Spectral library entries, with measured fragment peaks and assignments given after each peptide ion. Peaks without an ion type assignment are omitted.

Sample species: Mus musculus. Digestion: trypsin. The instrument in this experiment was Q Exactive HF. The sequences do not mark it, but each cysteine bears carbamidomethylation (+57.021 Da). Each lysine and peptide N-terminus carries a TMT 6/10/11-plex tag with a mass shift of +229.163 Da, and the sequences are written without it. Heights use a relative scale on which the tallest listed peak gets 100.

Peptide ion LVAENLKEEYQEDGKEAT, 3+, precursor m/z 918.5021
101.072 / 2 = immonium Q
136.076 / 4 = immonium Y
171.113 / 2 = internal-VA
230.171 / 100 = whole tag
315.260 / 21 = a1
343.254 / 38 = b1
414.329 / 6 = a2
415.287 / 3 = internal-GK
442.323 / 20 = b2
487.311 / 2 = internal-KE
513.361 / 12 = b3
544.328 / 5 = internal-GKE
613.898 / 7 = b7^2+
615.368 / 3 = internal-GKEA
642.403 / 12 = b4
659.356 / 2 = internal-EDGK
677.404 / 2 = y4
678.419 / 7 = b8^2+
716.412 / 1 = y5-18
728.449 / 3 = a5
734.426 / 29 = y5
742.941 / 10 = b9^2+
756.448 / 13 = b5
824.472 / 4 = b10^2+
831.446 / 2 = y6-18
841.537 / 3 = a6
849.457 / 7 = y6
869.535 / 6 = b6
888.505 / 2 = b11^2+
912.829 / 2 = precursor-17^3+
953.025 / 2 = b12^2+
978.496 / 6 = y7
1010.536 / 6 = b13^2+
1039.044 / 2 = b14^2+
1056.548 / 2 = y14^2+
1106.553 / 4 = y8
1156.591 / 2 = y16^2+
1206.118 / 2 = y17^2+
1206.628 / 3 = y17^2+ iso1
1269.616 / 5 = y9
1398.660 / 3 = y10
1484.872 / 2 = b9
1527.704 / 3 = y11
Conf.: confident, 99%

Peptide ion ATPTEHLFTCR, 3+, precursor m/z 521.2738
102.056 / 8 = immonium E
110.072 / 100 = immonium H
112.088 / 3 = immonium R-17
120.081 / 5 = immonium F
133.043 / 4 = immonium C(cam)
158.093 / 5 = y1-17
175.119 / 17 = y1
181.098 / 2 = internal-TP-18
199.108 / 1 = internal-TP
223.156 / 9 = internal-HL-28
230.171 / 15 = whole tag
233.165 / 3 = internal-LF-28
234.091 / 1 = internal-TC-28
249.098 / 6 = internal-EH-18
251.151 / 7 = internal-HL
261.160 / 2 = internal-LF
262.086 / 5 = internal-TC
267.109 / 5 = internal-EH
273.213 / 6 = a1
301.208 / 19 = b1
318.124 / 10 = y2-17
335.151 / 3 = y2
374.261 / 8 = a2
384.245 / 3 = b2-18
402.256 / 40 = b2
419.171 / 4 = y3-17
433.732 / 5 = b6^2+
436.198 / 8 = y3
565.260 / 1 = y4-18
566.242 / 2 = y4-17
572.361 / 4 = a4
582.347 / 9 = b4-18
583.267 / 27 = y4
600.357 / 13 = b4
696.352 / 24 = y5
701.405 / 15 = a5
711.390 / 4 = b5-18
729.400 / 26 = b5
833.412 / 3 = y6
962.456 / 1 = y7
Conf.: confident, 99%